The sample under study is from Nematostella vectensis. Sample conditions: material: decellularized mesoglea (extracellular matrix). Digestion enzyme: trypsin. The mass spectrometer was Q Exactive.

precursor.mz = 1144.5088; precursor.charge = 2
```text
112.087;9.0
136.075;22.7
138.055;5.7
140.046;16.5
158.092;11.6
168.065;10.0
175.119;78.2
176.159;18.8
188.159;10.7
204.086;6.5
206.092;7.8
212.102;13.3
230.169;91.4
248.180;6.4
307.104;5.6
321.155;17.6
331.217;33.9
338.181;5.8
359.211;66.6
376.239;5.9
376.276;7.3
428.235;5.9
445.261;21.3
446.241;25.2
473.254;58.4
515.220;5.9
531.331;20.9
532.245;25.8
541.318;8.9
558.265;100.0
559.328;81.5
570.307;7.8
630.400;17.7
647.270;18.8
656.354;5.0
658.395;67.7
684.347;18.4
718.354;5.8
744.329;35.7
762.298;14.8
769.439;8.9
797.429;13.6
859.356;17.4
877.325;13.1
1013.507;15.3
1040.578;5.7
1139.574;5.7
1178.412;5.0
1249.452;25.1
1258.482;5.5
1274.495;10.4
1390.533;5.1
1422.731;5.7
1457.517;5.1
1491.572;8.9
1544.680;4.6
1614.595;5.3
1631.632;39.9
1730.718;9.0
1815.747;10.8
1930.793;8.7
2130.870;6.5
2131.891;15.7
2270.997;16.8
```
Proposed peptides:
1. (tmt)-ENPNLTDNWDDADGYYR at M+1 | moderate, 70%
2. (tmt)-ENPNLTDN(deam)WDDADGYYR | very weak, 15%
Deamidation and a 13C precursor both add about 1 Da.
Source protein: Serine/threonine-protein kinase PRP4 homolog (NEMVEDRAFT_v1g86706, A7RMP9)
Fragment annotation (first sequence): 112.087 -> imm. R-NH3; 136.075 -> imm. Y; 158.092 -> y_1-NH3; 175.119 -> y_1; 212.102 -> NP internal; 230.169 -> tag ion; 321.155 -> y_2-NH3; 331.217 -> a_1; 338.181 -> y_2; 359.211 -> b_1; 445.261 -> a_2; 473.254 -> b_2; 558.265 -> y_4; 570.307 -> b_3; 656.354 -> a_4; 684.347 -> b_4; 744.329 -> y_6; 769.439 -> a_5; 797.429 -> b_5; 859.356 -> y_7; 1013.507 -> b_7; 1274.495 -> y_10